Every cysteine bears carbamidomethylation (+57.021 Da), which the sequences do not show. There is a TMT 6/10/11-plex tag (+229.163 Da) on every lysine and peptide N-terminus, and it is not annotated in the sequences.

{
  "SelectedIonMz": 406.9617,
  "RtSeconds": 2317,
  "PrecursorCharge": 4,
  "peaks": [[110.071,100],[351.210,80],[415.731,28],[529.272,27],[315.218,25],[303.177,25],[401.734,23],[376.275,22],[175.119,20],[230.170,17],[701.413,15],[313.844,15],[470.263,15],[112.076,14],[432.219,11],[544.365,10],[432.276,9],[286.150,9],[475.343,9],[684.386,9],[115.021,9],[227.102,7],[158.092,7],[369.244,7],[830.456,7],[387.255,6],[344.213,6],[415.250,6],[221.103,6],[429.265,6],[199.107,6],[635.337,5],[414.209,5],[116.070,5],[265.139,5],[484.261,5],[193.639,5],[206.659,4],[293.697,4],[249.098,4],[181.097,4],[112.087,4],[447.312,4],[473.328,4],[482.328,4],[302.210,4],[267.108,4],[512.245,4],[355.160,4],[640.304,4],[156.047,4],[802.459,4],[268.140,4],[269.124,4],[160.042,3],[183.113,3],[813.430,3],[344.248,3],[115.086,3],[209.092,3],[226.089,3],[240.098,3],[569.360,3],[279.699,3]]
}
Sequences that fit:
1) RLSDEHEPEQR: secure
Modified residues: only the fixed ones
Explained intensity: 63%
Source protein: Lariat debranching enzyme (DBR1, Q9UK59)
Protein positions: 512-522
Protein's organism: Homo sapiens
Measured neutral mass: 1623.818 Da
Assignments: 175.119 = y1, 303.177 = y2, 432.219 = y3, 529.272 = y4, 265.139 = y4 2+, 193.639 = b1 2+, 293.697 = b3 2+, 701.413 = b4, 351.210 = b4 2+, 830.456 = b5, 415.731 = b5 2+, 484.261 = b6 2+, 158.092 = y1-NH3, 286.150 = y2-NH3, 414.209 = y3-H2O, 512.245 = y4-NH3, 640.304 = y5-H2O, 482.328 = b2-NH3, 569.360 = b3-NH3, 684.386 = b4-NH3, 813.430 = b5-NH3, 802.459 = a5, 199.107 = int(EP-CO), 209.092 = int(EP-H2O), 227.102 = int(EP), 249.098 = int(EH-H2O), 267.108 = int(EH), 355.160 = int(PEQ), 110.071 = immonium H, 112.087 = immonium R-NH3, 230.170 = tag ion

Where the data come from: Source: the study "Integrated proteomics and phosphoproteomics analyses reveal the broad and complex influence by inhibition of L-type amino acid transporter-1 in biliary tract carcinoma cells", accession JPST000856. This one is from Homo sapiens. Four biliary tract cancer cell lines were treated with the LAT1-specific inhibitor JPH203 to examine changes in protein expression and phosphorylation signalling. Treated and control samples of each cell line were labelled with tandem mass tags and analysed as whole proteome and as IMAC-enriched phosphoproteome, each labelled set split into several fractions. Sample conditions: strain: HuCCT1; material: biliary tract cancer cells; extract: whole proteome. Proteins were cut into peptides with trypsin. Source instrument: Q Exactive.